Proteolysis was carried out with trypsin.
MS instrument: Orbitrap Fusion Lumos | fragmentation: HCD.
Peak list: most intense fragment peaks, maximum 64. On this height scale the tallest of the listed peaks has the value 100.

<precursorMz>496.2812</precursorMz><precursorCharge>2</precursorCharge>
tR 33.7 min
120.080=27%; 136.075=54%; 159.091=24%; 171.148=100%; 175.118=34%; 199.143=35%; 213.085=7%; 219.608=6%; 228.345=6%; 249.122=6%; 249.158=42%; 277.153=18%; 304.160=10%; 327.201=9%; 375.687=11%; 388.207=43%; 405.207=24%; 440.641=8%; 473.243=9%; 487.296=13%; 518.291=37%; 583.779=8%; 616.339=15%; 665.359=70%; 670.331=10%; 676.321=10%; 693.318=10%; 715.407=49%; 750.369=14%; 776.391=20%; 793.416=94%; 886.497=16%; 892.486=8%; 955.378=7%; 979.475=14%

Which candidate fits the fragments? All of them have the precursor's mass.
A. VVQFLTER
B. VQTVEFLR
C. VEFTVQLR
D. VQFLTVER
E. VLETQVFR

A fits best.

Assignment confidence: 0.99
Annotated peaks: y1 = 175.12; y2 = 304.16; y3 = 405.21; y4 = 518.29; y5 = 665.36; y6 = 793.42; y7 = 892.49; b2 = 199.14; b3 = 327.20; y6-NH3 = 776.39; y6-H2O^2+ = 388.21; a2 = 171.15; imm. F = 120.08